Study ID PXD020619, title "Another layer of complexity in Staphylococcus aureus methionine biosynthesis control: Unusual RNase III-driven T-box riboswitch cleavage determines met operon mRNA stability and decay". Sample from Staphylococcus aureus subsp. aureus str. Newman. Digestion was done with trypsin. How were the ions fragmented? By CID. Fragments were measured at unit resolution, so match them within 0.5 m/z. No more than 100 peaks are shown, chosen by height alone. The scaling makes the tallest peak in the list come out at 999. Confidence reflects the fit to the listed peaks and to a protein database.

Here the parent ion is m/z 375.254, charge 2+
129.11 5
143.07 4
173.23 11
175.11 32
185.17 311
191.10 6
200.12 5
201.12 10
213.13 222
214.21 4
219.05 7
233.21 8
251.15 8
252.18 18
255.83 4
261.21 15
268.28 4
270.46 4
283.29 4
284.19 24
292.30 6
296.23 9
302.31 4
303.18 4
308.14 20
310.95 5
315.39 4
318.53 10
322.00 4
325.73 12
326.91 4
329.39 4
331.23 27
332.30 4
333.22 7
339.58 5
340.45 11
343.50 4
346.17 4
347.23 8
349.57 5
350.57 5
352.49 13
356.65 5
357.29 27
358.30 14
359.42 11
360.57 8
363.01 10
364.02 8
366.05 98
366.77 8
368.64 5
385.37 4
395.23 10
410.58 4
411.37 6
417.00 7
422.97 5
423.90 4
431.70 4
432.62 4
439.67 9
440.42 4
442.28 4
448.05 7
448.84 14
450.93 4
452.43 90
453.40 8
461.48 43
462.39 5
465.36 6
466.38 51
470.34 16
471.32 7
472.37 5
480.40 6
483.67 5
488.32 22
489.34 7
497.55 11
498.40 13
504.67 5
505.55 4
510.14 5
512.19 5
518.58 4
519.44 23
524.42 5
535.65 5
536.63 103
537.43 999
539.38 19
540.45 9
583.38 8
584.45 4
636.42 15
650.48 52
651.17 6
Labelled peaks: 466.38: y(4) | 537.43: y(5) +A | 650.48: y(6) +I | 213.13: b(2) +VI | 284.19: b(3) +A | 519.44: y(5)-H2O | 185.17: a(2) | 357.29: a(4) | 366.05: precursor-H2O 2+
Ranked matches: {"VIATLPK[+8.0142]": 0.95}
PTMs: a heavy SILAC label on K7; Calculated monoisotopic mass: 748.4938 Da; Share of listed intensity explained: 66%; Backbone bonds with an ion: 3 of 6; From protein: Large ribosomal subunit protein uL24 (rplX, A6QJ81); Position in protein: 23-29; Residues whose order the peaks leave open: T4-K7